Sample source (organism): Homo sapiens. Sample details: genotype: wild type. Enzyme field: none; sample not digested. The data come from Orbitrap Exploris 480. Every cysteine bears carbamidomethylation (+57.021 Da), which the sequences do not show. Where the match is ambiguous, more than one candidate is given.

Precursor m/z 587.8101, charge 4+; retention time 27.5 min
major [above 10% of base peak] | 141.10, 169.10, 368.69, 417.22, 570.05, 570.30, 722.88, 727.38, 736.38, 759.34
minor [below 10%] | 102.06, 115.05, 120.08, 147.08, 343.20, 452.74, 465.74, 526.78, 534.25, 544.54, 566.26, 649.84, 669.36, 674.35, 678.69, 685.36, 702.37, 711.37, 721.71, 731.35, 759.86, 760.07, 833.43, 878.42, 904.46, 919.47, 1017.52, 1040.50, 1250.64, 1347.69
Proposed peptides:
  APPGRPEAQPPPLSSEHKEPVAG: 80%
  APPGRPEQAPPPLSSEHKEPVAG: 10%
These differ by one swap of neighbours.
Identified fragments for the first candidate:
- imm. E, 102.06
- a2, 141.10
- y2, 147.08
- b2, 169.10
- y4, 343.20
- b9²⁺, 452.74
- y22⁴⁺, 570.05
- y22⁴⁺+i, 570.30
- y13²⁺, 674.35
- y14²⁺, 722.88
- y21³⁺, 727.38
- b9, 904.46
- y10, 1040.50
- y12, 1250.64
- y13, 1347.69